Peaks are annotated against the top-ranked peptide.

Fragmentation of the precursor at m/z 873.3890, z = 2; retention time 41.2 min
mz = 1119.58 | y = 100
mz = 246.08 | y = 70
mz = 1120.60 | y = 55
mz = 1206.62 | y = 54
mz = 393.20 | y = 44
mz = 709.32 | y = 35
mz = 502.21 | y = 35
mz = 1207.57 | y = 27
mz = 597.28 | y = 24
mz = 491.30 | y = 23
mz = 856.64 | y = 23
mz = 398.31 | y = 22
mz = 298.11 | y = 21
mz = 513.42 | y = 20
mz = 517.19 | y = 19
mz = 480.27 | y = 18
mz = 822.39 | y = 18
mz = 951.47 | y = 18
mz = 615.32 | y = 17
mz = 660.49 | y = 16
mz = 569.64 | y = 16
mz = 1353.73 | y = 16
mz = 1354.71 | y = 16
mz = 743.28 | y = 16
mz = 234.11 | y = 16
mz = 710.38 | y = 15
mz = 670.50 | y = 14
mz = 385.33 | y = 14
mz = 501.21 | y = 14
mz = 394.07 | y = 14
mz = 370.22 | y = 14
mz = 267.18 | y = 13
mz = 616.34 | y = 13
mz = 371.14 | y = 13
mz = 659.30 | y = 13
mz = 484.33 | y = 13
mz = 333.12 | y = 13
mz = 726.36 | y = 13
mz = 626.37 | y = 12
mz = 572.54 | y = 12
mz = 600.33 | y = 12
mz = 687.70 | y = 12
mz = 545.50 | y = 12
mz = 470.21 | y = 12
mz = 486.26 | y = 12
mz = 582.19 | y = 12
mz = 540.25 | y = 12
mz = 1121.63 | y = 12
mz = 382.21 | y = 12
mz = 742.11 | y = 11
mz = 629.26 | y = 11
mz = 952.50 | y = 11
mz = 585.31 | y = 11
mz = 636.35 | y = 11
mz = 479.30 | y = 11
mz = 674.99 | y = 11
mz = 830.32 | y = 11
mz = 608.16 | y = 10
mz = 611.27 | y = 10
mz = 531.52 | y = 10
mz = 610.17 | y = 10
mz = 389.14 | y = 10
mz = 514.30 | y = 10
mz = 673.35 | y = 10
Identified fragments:
y4 491.30
y6 +CD 709.32
y7 +I 822.39
y8 +E 951.47
y10 +PA 1119.58
y11 +S 1206.62
y12 +F 1353.73
b2 +MN 246.08
b3 +F 393.20
b4 +F 540.25
b5-NH3 610.17
b3 13C 394.07
y6 13C 710.38
y8 13C 952.50
y10 13C 1120.60
y11 13C 1207.57
y12 13C 1354.71
What it could be:
1. MNFFSPAEICDNMVK 99%
Elemental formula: C76H116N18O23S3; Calculated monoisotopic mass: 1744.7623 Da; Precursor error: +0.7 ppm; Explained intensity: 45%; Cleavages seen: 8 of 14; Observed mass: 1744.763 Da; Residues whose order the peaks leave open: M1-N2, P6-A7, C10-D11, N12-K15

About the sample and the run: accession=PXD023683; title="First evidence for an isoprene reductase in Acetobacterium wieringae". Experimental condition: organism: enrichment culture (Acetobacterium wieringae and Comamonas sp.); material: cells; medium: H2/bicarbonate minimal medium; treatment: isoprene; time: 10 days. Digestion was done with trypsin. Recorded with HCD fragmentation (instrument: Orbitrap Fusion Lumos). MS2 resolution: low (0.5 m/z tolerance).